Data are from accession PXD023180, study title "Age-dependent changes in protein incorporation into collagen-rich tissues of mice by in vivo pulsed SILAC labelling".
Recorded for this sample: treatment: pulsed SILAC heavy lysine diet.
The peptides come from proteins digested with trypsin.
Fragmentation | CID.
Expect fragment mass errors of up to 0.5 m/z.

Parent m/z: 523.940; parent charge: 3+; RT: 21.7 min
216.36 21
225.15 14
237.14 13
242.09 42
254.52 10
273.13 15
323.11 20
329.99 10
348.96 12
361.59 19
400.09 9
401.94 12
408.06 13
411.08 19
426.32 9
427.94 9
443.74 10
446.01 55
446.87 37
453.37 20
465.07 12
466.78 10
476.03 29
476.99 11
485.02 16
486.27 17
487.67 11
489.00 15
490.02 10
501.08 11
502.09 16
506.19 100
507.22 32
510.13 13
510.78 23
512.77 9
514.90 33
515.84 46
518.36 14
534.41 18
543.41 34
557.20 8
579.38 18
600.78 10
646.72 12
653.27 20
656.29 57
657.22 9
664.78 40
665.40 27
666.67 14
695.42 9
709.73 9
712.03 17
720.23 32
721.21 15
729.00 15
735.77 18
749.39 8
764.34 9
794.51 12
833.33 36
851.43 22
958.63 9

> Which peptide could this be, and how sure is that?
LQQDVHNGVNQPSK(+6)
ID confidence: 99%
Other contenders: none found

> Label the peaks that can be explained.
b2-NH3 225.15, b2 242.09, y10^2 543.41, y5 579.38, y11^2 600.78, y12^2 664.78, b13^2 709.73, y13^2 729.00

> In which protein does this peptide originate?
Suprabasin (Sbsn, Q8CIT9), residues 634 to 647.

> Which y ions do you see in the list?
y5, y10, y11, y12 and y13.

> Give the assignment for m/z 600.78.
For m/z 600.78, the assignment is y11^2: the last 11 residues (DVHNGVNQPSK), charge 2+.

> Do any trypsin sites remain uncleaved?
It has none.